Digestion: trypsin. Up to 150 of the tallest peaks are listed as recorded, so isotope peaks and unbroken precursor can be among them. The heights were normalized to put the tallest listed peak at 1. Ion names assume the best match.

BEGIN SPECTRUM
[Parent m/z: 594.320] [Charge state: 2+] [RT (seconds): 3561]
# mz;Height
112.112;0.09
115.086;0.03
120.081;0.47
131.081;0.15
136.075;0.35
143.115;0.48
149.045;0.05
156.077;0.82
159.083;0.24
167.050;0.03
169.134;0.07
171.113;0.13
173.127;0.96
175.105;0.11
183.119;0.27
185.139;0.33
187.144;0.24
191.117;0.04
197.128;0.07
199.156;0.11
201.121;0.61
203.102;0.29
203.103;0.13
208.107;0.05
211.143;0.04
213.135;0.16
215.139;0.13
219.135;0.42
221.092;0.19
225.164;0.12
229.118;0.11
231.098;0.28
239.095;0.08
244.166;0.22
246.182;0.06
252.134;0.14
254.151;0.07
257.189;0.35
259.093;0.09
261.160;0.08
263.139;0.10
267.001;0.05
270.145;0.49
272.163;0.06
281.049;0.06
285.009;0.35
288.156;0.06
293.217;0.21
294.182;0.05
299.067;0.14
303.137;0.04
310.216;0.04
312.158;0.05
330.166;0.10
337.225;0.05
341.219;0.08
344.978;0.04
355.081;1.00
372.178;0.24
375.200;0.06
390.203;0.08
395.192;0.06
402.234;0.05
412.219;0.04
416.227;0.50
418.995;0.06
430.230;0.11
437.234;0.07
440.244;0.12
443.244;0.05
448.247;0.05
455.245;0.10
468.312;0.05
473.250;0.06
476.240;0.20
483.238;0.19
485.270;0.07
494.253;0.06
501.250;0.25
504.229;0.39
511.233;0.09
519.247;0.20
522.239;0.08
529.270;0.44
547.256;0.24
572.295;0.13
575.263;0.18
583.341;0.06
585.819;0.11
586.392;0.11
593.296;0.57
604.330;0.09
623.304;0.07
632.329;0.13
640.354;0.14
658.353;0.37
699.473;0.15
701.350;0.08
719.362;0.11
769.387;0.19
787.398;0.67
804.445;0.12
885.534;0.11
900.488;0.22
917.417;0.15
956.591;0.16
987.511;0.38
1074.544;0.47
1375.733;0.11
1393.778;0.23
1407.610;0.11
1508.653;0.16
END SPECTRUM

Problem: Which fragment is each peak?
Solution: imm. F = 120.081, y1 = 156.077, a2 = 173.127, b2 = 201.121, b3-H2O = 270.145, b3 = 288.156, int. SIE = 330.166, int. IEE = 372.178, int. EIF = 390.203, y3 = 416.227, y8++ = 494.253, int. EEIF = 519.247, y5-H2O = 640.354, y5 = 658.353, y6-H2O = 769.387, y6 = 787.398, y7 = 900.488, y8 = 987.511, y9 = 1074.544

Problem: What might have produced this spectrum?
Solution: {"ISSIEEIFLH": "almost certain, 99%"}

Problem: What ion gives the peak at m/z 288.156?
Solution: At m/z 288.156: b3, corresponding to the first 3 residues (ISS), charge 1+.

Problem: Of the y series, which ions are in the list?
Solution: y1, y3, y5, y6, y7, y8 and y9.

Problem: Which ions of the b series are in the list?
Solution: b2 and b3.

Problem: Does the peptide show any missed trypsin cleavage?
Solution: None.